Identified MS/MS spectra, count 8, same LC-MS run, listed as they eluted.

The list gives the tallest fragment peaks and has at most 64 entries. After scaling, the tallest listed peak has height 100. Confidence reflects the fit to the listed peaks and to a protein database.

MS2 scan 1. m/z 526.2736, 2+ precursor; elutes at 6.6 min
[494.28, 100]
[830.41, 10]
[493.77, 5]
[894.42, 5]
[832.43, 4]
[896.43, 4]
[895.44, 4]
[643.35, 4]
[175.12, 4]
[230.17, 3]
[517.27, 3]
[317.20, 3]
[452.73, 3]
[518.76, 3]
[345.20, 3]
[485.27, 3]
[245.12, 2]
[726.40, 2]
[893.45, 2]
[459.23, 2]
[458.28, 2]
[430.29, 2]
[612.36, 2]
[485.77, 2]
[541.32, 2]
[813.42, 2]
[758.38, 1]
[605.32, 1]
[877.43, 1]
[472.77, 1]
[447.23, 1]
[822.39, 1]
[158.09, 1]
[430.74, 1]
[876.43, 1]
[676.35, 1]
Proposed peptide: (tmt)-DLM(ox)ANSR - fairly high
Molecular formula: C39[13C]4H75N12[15N]O15S; Theoretical neutral mass: 1050.5331 Da; Neutral mass: 1050.533 Da
Assigned peaks:
mz,ion
158.09,y_1-NH3
175.12,y_1
230.17,whole tag
245.12,y_2-NH3
317.20,a_1
345.20,b_1
430.29,a_2
447.23,y_4
458.28,b_2
494.28,precursor-CH4SO++
517.27,precursor-H2O++
541.32,b_3-CH4SO
605.32,b_3
612.36,b_4-CH4SO
643.35,y_6-CH4SO
676.35,b_4
726.40,b_5-CH4SO
877.43,b_6

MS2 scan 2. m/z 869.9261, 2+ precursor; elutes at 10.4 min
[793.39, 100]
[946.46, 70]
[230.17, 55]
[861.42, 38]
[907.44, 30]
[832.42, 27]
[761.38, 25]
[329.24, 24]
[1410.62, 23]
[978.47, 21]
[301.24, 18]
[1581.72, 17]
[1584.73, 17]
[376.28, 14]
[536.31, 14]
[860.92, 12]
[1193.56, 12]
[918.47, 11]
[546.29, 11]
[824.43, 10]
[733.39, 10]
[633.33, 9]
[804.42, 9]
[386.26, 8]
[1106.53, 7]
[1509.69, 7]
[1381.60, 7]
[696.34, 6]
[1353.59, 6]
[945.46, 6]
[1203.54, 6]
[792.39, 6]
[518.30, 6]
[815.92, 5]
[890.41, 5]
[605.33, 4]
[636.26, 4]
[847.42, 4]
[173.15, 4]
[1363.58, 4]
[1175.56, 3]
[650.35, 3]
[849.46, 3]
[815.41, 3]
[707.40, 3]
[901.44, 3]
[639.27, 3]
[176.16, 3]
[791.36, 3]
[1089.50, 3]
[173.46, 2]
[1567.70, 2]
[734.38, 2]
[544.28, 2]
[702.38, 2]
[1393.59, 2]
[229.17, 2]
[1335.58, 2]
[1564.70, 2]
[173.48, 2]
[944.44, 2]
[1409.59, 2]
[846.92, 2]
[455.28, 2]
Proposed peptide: (tmt)-VGC(cam)SQANPC(cam)C(cam)K(tmt) - high
Molecular formula: C64[13C]8H121N19[15N]2O22S3; Theoretical neutral mass: 1737.8366 Da; Neutral mass: 1737.838 Da
Assigned peaks:
mz,ion
230.17,whole tag
301.24,a_1
329.24,b_1
376.28,y_1
386.26,b_2
518.30,a_3
536.31,y_2
546.29,b_3
605.33,a_4
633.33,b_4
696.34,y_3
733.39,a_5
761.38,b_5
793.39,y_4
804.42,a_6
832.42,b_6
860.92,precursor-H2O++
861.42,precursor-NH3++
890.41,y_5-NH3
907.44,y_5
918.47,a_7
946.46,b_7
978.47,y_6
1089.50,y_7-NH3
1106.53,y_7
1175.56,y_8-H2O
1193.56,y_8
1203.54,b_9
1335.58,y_9-H2O
1353.59,y_9
1363.58,b_10
1393.59,y_10-NH3
1410.62,y_10

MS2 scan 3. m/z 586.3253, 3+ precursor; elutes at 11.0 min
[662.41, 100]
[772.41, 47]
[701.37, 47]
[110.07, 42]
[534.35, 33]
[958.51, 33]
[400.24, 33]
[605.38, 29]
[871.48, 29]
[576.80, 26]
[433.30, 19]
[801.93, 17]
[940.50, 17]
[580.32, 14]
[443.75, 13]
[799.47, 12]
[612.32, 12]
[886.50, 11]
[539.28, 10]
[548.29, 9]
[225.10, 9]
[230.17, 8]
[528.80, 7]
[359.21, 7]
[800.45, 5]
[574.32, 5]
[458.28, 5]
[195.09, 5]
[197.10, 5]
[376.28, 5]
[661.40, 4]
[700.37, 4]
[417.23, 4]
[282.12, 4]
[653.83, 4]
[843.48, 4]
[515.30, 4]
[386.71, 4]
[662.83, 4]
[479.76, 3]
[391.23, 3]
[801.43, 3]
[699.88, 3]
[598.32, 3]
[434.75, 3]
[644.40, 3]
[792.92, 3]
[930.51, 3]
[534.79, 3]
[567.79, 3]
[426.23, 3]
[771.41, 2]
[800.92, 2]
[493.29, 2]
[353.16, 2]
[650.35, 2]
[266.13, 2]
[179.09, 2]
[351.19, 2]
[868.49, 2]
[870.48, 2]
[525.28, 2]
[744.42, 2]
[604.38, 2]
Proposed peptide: (tmt)-EVGADAVSHGATGK(tmt) - high
Molecular formula: C69[13C]8H127N19[15N]2O25; Theoretical neutral mass: 1755.9521 Da; Neutral mass: 1755.954 Da
Assigned peaks:
mz,ion
110.07,immonium H
195.09,int(HG)
197.10,int(SH-CO)
225.10,int(SH)
230.17,whole tag
266.13,int(HGA)
282.12,int(SHG)
353.16,int(SHGA)
359.21,b_1
376.28,y_1
391.23,y_6-H2O++
400.24,y_6++
433.30,y_2
434.75,y_7-H2O++
443.75,y_7++
458.28,b_2
493.29,y_8++
515.30,b_3
528.80,y_9++
534.35,y_3
539.28,b_9-H2O++
548.29,b_9++
567.79,b_10-H2O++
576.80,b_10++
580.32,precursor-H2O+++
605.38,y_4
612.32,b_11++
644.40,y_5-H2O
650.35,y_12++
653.83,b_12-H2O++
662.41,y_5
662.83,b_12++
699.88,y_13++
701.37,b_5
772.41,b_6
799.47,y_6
843.48,a_7
868.49,y_7-H2O
871.48,b_7
886.50,y_7
930.51,a_8
940.50,b_8-H2O
958.51,b_8

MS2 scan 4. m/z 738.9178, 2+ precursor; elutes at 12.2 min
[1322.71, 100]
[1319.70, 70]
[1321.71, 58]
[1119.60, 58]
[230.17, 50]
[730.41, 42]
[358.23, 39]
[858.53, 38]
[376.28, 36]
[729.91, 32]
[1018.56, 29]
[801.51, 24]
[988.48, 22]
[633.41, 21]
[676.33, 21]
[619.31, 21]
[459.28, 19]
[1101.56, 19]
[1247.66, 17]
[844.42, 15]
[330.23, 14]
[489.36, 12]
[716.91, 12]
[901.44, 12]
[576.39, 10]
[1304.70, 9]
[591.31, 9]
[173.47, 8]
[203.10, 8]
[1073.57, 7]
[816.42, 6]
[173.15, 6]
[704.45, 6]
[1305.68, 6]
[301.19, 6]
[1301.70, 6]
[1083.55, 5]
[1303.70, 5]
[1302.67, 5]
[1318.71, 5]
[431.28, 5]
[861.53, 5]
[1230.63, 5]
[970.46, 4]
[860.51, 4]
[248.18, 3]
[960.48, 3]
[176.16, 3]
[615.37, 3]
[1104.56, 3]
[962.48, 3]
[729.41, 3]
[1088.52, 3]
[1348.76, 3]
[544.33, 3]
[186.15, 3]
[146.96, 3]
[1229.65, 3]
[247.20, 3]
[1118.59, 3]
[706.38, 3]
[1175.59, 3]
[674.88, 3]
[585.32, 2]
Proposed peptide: (tmt)-QTC(cam)GPAGSIK(tmt) - high
Molecular formula: C57[13C]8H111N15[15N]2O19S; Theoretical neutral mass: 1475.8172 Da; Neutral mass: 1475.821 Da
Assigned peaks:
mz,ion
230.17,whole tag
330.23,a_1
358.23,b_1
376.28,y_1
431.28,a_2
459.28,b_2
489.36,y_2
576.39,y_3
591.31,a_3
619.31,b_3
633.41,y_4
676.33,b_4
704.45,y_5
729.91,precursor-H2O++
730.41,precursor-NH3++
801.51,y_6
816.42,a_6
844.42,b_6
858.53,y_7
901.44,b_7
960.48,a_8
970.46,b_8-H2O
988.48,b_8
1018.56,y_8
1073.57,a_9
1083.55,b_9-H2O
1101.56,b_9
1119.60,y_9

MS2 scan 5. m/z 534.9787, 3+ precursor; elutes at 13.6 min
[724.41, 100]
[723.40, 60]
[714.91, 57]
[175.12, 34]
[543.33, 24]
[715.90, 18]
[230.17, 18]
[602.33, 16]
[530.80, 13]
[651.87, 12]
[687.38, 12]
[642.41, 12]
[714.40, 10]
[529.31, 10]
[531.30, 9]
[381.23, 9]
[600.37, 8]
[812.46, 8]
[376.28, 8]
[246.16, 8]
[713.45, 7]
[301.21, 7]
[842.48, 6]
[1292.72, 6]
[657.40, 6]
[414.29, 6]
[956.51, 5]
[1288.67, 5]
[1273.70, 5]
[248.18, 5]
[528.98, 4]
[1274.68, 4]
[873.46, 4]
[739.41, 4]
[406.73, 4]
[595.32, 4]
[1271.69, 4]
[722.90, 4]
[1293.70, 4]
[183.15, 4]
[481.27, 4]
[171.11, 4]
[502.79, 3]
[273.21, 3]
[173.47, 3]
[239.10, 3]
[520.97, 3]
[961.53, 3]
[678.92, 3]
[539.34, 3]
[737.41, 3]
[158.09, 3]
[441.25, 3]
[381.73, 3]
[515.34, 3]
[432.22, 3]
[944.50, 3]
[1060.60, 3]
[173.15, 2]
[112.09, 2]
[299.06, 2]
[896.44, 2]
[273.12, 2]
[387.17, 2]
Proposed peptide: (tmt)-ALEVAEK(tmt)NDR - high
Molecular formula: C63[13C]8H121N17[15N]2O22; Theoretical neutral mass: 1601.9143 Da; Neutral mass: 1601.914 Da
Assigned peaks:
mz,ion
112.09,immonium R-NH3
158.09,y_1-NH3
171.11,int(VA)
175.12,y_1
230.17,whole tag
273.12,y_2-NH3
273.21,a_1
301.21,b_1
381.23,y_4++
387.17,y_3-NH3
414.29,b_2
481.27,y_6++
515.34,a_3
528.98,precursor-H2O+++
529.31,precursor-NH3+++
530.80,y_7++
543.33,b_3
595.32,y_8++
600.37,b_7++
642.41,b_4
651.87,y_9++
657.40,b_8++
713.45,b_5
714.91,b_9++
842.48,b_6
873.46,y_5-NH3
944.50,y_6-NH3
961.53,y_6
1060.60,y_7

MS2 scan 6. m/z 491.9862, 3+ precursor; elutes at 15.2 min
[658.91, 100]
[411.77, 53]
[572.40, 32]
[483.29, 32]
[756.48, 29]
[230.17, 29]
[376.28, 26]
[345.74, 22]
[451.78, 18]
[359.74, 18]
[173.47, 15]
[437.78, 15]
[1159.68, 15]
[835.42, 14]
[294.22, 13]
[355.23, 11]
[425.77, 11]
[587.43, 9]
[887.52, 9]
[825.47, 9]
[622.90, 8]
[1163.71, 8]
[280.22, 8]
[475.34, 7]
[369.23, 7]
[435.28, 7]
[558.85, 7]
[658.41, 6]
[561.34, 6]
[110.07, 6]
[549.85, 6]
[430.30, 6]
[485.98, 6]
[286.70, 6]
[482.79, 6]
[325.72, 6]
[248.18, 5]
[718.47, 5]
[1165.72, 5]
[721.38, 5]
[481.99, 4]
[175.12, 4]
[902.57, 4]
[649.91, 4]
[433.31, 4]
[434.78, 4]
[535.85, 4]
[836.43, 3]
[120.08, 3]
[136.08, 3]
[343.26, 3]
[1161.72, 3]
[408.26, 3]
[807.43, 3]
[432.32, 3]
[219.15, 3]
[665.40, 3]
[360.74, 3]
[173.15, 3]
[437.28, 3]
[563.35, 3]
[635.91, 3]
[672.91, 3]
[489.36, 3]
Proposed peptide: (tmt)-K(tmt)MPSPVK(tmt) - high
Molecular formula: C59[13C]12H123N12[15N]3O15S; Theoretical neutral mass: 1472.9357 Da; Neutral mass: 1472.937 Da
Assigned peaks:
mz,ion
230.17,whole tag
286.70,y_3++
294.22,b_1++
359.74,b_2++
376.28,y_1
408.26,b_3++
451.78,b_4++
475.34,y_2
485.98,precursor-H2O+++
549.85,b_6++
572.40,y_3
587.43,b_1
718.47,b_2
756.48,y_5
887.52,y_6

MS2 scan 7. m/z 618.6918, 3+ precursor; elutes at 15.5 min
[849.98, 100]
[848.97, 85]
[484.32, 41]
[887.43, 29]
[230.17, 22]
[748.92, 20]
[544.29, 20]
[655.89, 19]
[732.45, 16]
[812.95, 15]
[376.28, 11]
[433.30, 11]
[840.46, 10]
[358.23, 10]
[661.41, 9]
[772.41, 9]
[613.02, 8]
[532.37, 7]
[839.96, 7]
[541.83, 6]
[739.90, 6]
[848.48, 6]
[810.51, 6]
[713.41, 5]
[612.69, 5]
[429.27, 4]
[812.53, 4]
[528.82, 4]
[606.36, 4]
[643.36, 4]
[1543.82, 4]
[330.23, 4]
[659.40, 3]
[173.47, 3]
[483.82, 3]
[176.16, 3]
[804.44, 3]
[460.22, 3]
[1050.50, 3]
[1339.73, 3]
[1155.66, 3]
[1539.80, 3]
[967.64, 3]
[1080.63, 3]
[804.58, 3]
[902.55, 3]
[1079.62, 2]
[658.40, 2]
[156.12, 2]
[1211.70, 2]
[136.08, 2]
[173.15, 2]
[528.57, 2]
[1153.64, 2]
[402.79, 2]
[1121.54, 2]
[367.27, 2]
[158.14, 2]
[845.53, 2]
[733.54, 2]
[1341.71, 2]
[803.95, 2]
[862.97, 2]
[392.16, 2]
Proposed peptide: (tmt)-QADVEDYAK(tmt)K(tmt) - high
Molecular formula: C74[13C]12H139N16[15N]3O25; Theoretical neutral mass: 1853.0503 Da; Neutral mass: 1853.054 Da
Assigned peaks:
mz,ion
136.08,immonium Y
230.17,whole tag
330.23,a_1
358.23,b_1
367.27,y_2++
376.28,y_1
402.79,y_3++
429.27,b_2
484.32,y_4++
541.83,y_5++
544.29,b_3
606.36,y_6++
612.69,precursor-H2O+++
613.02,precursor-NH3+++
643.36,b_4
655.89,y_7++
713.41,y_8++
733.54,y_2
739.90,b_9++
748.92,y_9++
772.41,b_5
804.58,y_3
887.43,b_6
967.64,y_4
1050.50,b_7
1121.54,b_8
1211.70,y_6

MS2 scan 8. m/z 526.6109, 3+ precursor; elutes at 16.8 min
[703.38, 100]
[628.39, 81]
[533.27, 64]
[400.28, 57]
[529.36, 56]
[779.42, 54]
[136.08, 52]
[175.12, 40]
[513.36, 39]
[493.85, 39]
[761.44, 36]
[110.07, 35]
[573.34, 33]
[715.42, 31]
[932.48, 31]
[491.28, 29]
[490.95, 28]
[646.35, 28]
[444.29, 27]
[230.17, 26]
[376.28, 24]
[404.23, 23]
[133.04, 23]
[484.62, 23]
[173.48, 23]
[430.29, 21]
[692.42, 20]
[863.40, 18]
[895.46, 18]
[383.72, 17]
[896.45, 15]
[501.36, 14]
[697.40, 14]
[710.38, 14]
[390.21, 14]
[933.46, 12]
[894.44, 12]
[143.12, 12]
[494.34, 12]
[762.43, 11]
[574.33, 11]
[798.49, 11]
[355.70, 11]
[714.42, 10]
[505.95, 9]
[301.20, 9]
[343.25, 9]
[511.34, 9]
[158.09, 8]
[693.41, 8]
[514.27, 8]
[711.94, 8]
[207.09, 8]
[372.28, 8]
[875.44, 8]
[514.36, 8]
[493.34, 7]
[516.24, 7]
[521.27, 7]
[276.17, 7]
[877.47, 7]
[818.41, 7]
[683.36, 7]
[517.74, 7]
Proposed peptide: (tmt)-AVLDSC(cam)GLEQTR - high
Molecular formula: C62[13C]4H113N18[15N]O23S; Theoretical neutral mass: 1576.8082 Da; Neutral mass: 1576.811 Da
Assigned peaks:
mz,ion
133.04,immonium C(cam)
158.09,y_1-NH3
175.12,y_1
230.17,whole tag
276.17,y_2
301.20,b_1
372.28,a_2
400.28,b_2
404.23,y_3
513.36,b_3
516.24,y_4-NH3
533.27,y_4
628.39,b_4
646.35,y_5
697.40,b_5-H2O
703.38,y_6
715.42,b_5
863.40,y_7
875.44,b_6
932.48,b_7

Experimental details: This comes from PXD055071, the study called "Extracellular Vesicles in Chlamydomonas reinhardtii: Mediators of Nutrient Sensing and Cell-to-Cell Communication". Taxon: Chlamydomonas reinhardtii. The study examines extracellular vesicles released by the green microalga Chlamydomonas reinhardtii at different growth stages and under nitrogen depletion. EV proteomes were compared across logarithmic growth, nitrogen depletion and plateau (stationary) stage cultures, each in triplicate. Recorded for this sample: material: extracellular vesicles from culture medium. Protease: trypsin. Instrument: Orbitrap Fusion (fragmentation by HCD).